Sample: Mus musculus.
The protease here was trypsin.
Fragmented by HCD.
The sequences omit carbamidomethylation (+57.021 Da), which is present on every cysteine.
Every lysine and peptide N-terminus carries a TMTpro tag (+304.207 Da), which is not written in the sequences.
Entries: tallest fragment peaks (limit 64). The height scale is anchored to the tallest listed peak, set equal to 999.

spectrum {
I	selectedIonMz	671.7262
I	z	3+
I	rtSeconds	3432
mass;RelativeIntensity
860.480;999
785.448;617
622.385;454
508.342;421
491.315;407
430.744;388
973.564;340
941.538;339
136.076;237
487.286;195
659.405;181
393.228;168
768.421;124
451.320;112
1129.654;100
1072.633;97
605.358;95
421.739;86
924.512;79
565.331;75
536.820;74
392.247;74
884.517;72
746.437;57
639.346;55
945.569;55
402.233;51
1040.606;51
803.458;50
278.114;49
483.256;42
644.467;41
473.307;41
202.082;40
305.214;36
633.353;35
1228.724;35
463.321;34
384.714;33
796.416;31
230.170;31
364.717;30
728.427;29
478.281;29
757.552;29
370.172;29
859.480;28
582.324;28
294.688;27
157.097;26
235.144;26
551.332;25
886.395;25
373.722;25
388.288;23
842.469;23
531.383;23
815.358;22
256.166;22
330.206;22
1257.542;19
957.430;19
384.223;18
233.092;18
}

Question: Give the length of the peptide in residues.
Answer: It contains 15 residues.

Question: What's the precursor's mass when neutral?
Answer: 2012.157 Da, the result of (m/z minus 1.00728) times 3.

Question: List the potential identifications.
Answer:
- SVPASGGLVGVYNGK - confident

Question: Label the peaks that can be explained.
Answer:
136.08	Imm-Y
157.10	internal VG
202.08	internal SGG
256.17	internal VGV
278.11	internal YN
305.21	intact tag
370.17	internal PASGG
384.71	y4-NH3++
392.25	b1
393.23	y4++
451.32	y1
463.32	a2
473.31	b2-H2O
483.26	internal PASGGL
491.32	b2
508.34	y2
605.36	y3-NH3
622.39	y3
659.41	b4
728.43	b5-H2O
746.44	b5
768.42	y4-NH3
785.45	y4
803.46	b6
842.47	b7-H2O
860.48	b7
884.52	y5
924.51	y6-NH3
941.54	y6
945.57	a8
973.56	b8
1040.61	y7
1072.63	b9
1129.65	b10
1228.72	b11

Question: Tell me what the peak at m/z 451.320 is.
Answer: m/z 451.320: y1, the last residue (K), charge 1+.

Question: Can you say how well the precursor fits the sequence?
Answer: +0.8 ppm, based on a calculated m/z of 671.7257.

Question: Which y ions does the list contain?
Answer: y1, y2, y3, y4, y5, y6 and y7.